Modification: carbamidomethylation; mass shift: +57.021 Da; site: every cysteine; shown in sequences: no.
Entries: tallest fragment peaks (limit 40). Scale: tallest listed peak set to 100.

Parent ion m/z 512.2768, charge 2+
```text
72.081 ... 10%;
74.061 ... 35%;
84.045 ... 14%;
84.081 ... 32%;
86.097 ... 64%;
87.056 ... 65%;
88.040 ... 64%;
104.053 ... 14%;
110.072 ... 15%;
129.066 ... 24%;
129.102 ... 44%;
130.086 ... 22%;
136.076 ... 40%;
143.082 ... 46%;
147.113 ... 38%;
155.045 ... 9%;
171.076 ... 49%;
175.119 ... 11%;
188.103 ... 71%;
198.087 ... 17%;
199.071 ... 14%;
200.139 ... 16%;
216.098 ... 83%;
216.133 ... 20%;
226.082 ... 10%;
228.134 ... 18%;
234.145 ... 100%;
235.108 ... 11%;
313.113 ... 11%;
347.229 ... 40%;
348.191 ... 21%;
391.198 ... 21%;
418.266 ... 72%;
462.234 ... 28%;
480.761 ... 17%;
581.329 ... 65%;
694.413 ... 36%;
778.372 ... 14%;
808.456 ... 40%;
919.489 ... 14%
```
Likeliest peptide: NTNLYAISK - 99%
Mods: none; Molecular formula: C45H74N12O15; Monoisotopic mass: 1022.5397 Da; Precursor mass error: -0.6 ppm; Intensity explained: 77%; Backbone bonds with an ion: 7 of 8; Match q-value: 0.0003; Stretches of unproven order: N1-T2
Peak labels:
```text
72.081 ... 10% <none>;
74.061 ... 35% <immonium T>;
84.045 ... 14% <none>;
84.081 ... 32% <immonium K-NH3>;
86.097 ... 64% <immonium L/I>;
87.056 ... 65% <a(1)+>;
88.040 ... 64% <none>;
104.053 ... 14% <none>;
110.072 ... 15% <none>;
129.066 ... 24% <none>;
129.102 ... 44% <y(1)-H2O+>;
130.086 ... 22% <y(1)-NH3+>;
136.076 ... 40% <immonium Y>;
143.082 ... 46% <none>;
147.113 ... 38% <y(1)+>;
155.045 ... 9% <none>;
171.076 ... 49% <none>;
175.119 ... 11% <none>;
188.103 ... 71% <a(2)+>;
198.087 ... 17% <b(2)-H2O+>;
199.071 ... 14% <b(2)-NH3+>;
200.139 ... 16% <internal-NL-CO>;
216.098 ... 83% <b(2)+>;
216.133 ... 20% <y(2)-H2O+>;
226.082 ... 10% <none>;
228.134 ... 18% <internal-NL>;
234.145 ... 100% <y(2)+>;
235.108 ... 11% <internal-YA>;
313.113 ... 11% <b(3)-NH3+>;
347.229 ... 40% <y(3)+>;
348.191 ... 21% <internal-LYA>;
391.198 ... 21% <internal-NLY>;
418.266 ... 72% <y(4)+>;
462.234 ... 28% <internal-NLYA>;
480.761 ... 17% <none>;
581.329 ... 65% <y(5)+>;
694.413 ... 36% <y(6)+>;
778.372 ... 14% <none>;
808.456 ... 40% <y(7)+>;
919.489 ... 14% <none>
```

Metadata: The sample originates from Segatella baroniae B14. Sample details: strain: B14; material: cells; medium: M2-B. Protein digestion was performed with trypsin. The instrument in this experiment was Q Exactive HF; ions were fragmented by HCD.